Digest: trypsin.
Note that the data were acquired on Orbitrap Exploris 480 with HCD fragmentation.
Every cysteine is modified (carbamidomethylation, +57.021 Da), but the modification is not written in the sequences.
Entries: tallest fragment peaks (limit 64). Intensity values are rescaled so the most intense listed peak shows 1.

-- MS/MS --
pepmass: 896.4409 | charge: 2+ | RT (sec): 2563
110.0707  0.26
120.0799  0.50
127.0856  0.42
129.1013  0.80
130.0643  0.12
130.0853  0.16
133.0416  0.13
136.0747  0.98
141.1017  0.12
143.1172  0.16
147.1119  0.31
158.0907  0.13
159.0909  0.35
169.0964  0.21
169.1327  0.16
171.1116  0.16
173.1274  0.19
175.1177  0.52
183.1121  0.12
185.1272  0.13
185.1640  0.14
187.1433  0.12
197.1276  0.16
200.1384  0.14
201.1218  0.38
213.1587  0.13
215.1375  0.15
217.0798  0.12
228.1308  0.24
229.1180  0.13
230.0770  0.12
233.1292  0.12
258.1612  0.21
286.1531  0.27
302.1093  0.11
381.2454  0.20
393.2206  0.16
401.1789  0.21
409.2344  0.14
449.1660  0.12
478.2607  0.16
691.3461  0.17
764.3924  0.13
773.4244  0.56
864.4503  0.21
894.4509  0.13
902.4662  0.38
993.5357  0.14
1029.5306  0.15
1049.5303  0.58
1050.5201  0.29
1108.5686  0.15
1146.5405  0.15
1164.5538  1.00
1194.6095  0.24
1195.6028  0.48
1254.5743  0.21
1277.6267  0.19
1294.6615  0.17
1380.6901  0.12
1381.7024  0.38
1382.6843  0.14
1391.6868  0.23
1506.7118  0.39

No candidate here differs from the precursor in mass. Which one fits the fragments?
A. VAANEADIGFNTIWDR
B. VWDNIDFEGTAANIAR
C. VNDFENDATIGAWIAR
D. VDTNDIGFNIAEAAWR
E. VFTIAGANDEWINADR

B fits best. Matched b and y fragment ions: 2 for A, 10 for B, 1 for C, 1 for D and 1 for E.

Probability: 0.99
Peak labels: 175.1177 y1 +R; 773.4244 y8; 902.4662 y9 +E; 1049.5303 y10 +F; 1164.5538 y11 +D; 1277.6267 y12 +I; 1391.6868 y13 +N; 1506.7118 y14 +D; 286.1531 b2 +VW; 401.1789 b3 +D; 158.0907 y1-NH3; 1146.5405 y11-H2O; 258.1612 a2; 449.1660 internal DFEG; 120.0799 immonium F; 159.0909 immonium W